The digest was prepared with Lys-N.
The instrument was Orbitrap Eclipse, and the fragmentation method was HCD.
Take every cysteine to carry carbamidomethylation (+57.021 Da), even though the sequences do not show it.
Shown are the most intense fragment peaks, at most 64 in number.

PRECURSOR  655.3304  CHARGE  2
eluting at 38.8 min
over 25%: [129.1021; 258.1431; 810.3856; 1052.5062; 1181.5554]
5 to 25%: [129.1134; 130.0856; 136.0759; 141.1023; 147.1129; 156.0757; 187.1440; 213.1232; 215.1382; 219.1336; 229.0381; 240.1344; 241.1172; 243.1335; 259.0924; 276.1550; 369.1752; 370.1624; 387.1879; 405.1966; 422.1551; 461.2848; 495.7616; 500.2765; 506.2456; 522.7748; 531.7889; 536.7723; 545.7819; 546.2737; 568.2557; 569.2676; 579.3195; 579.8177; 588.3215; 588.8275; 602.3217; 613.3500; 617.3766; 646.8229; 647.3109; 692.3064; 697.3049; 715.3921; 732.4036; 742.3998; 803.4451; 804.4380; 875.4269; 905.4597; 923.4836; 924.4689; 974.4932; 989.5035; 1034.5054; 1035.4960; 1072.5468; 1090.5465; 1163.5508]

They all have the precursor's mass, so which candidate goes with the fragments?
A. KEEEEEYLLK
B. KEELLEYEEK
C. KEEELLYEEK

Candidate B, KEELLEYEEK.

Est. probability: 0.99
Matched peaks: 147.1129 y1 +K | 276.1550 y2 +E | 405.1966 y3 +E | 568.2557 y4 +Y | 697.3049 y5 +E | 810.3856 y6 +L | 923.4836 y7 +L | 1052.5062 y8 +E | 1181.5554 y9 +E | 258.1431 b2 +KE | 387.1879 b3 +E | 500.2765 b4 +L | 613.3500 b5 +L | 742.3998 b6 +E | 905.4597 b7 +Y | 1034.5054 b8 +E | 1163.5508 b9 +E | 129.1021 y1-H2O | 130.0856 y1-NH3 | 1035.4960 y8-NH3 | 240.1344 b2-H2O | 241.1172 b2-NH3 | 369.1752 b3-H2O | 370.1624 b3-NH3 | 646.8229 p-NH3^2 | 215.1382 int EL-CO | 243.1335 int EL | 259.0924 int EE | 422.1551 int EYE | 136.0759 imm Y
Likely interfering peptide: KGFKGVDAQGTLS, charge 2, m/z 654.35; its peaks: 219.1336 y2 | 461.2848 b4 | 617.3766 b6 | 732.4036 b7 | 803.4451 b8